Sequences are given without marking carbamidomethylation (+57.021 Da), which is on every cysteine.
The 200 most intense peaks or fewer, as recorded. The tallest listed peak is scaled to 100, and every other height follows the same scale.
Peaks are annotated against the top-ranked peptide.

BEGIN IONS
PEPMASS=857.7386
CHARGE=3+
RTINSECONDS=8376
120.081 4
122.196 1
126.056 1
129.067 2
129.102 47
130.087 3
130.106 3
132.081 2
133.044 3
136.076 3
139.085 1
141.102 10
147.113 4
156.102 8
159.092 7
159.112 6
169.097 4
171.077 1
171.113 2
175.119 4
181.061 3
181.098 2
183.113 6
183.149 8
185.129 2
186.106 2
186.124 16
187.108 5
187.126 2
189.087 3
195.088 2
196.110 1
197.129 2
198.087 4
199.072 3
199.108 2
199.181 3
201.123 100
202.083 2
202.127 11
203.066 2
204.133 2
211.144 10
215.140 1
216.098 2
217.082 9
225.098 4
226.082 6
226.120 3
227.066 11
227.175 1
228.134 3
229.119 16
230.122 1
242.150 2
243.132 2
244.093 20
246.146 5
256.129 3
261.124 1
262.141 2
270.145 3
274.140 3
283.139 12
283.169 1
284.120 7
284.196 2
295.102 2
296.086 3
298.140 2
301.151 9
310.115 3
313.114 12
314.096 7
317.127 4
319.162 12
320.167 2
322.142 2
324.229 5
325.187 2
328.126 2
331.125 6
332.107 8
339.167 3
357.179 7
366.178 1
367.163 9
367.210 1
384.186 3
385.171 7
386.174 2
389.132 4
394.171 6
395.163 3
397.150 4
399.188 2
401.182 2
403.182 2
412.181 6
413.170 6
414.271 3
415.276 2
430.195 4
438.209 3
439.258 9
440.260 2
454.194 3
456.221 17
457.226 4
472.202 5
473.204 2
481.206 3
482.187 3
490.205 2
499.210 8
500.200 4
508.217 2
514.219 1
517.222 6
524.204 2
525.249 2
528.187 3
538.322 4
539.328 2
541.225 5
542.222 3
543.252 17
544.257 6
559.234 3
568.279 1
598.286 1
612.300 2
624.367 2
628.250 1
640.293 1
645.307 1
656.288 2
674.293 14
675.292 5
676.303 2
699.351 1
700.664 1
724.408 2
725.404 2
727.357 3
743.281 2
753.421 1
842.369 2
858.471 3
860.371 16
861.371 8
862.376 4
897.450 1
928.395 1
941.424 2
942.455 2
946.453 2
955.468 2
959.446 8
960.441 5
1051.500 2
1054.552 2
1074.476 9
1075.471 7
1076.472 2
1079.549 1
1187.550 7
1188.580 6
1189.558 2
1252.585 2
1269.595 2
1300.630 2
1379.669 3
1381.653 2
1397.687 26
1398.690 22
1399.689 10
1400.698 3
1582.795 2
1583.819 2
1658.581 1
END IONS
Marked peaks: y1 +K 147.11, y2 +D 262.14, y3 +G 319.16, y4 +H 456.22, y5 +S 543.25, y6 +M 674.29, y7 +W 860.37, y8 +V 959.45, y9 +D 1074.48, y10 +L 1187.55, y11 +L 1300.63, y12 +P 1397.69, y12++ 699.35, y14 +GK 1582.80, b2 +DI 229.12, b3 +Q 357.18, b4 +D 472.20, b5 +S 559.23, y1-H2O 129.10, y1-NH3 130.09, y3-H2O 301.15, y4-H2O 438.21, y5-H2O 525.25, y6-H2O 656.29, y7-H2O 842.37, y8-H2O 941.42, y12-H2O 1379.67, b3-H2O 339.17, b4-H2O 454.19, b5-H2O 541.23, b6-H2O 640.29, a2 201.12, internal-SV-CO 159.11, internal-SV-H2O 169.10, internal-PL-CO 183.15, internal-GK 186.12, internal-SV 187.11, internal-SE-CO 189.09, internal-HG 195.09, internal-SE-H2O 199.07, internal-LL-CO 199.18, internal-DS 203.07, internal-PL 211.14, internal-QD-CO 216.10, internal-SE 217.08, internal-SH 225.10, internal-LL 227.18, internal-IQ 242.15, internal-QD 244.09, internal-SVS-H2O 256.13, internal-SVS 274.14, internal-HGD 310.12, internal-QDS-H2O 313.11, internal-SED-H2O 314.10, internal-PLL 324.23, internal-QDS 331.13, internal-SED 332.11, internal-SEDG 389.13, internal-DVW 401.18, internal-SVSE 403.18, internal-QDSV 430.20, internal-PLLD 439.26, internal-PLLDV 538.32, internal-WMSH 542.22, W immonium 159.09, y1-H2O M+1 130.11, internal-GK M+1 187.13, a2 M+1 202.13, b2 M+1 230.12, y3 M+1 320.17, internal-PLLD M+1 440.26, y4 M+1 457.23, b4 M+1 473.20, internal-PLLDV M+1 539.33, y5 M+1 544.26, y6 M+1 675.29, y7 M+1 861.37, y7 M+2 862.38, y8 M+1 960.44, y9 M+1 1075.47, y9 M+2 1076.47, y12 M+1 1398.69, y12 M+2 1399.69, y12 M+3 1400.70
Proposed peptide: DIQDSVSEDGKPLLDVWMSHGDK (confidence 0.99)
Molecular formula: C110H171N29O40S | Precursor error: -0.7 ppm | Matched intensity: 69% | Bonds covered: 17 of 22 | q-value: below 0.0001 | Protein match: GMP synthase [glutamine-hydrolyzing] (guaA, B4EY59) | Location: 124-146 | Protein's organism: Proteus mirabilis | Neutral mass: 2570.194 Da | Residues whose order the peaks leave open: D1-I2, V6-D9, G10-K11

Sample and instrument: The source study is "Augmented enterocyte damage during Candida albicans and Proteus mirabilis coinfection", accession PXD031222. Species in the dataset: Candida albicans and Proteus mirabilis HI4320. Sample details: strain: HI4320; medium: KBM cell culture medium; treatment: none (unconditioned medium); time: 5 h. Protease used: trypsin. Data were collected on Q Exactive HF.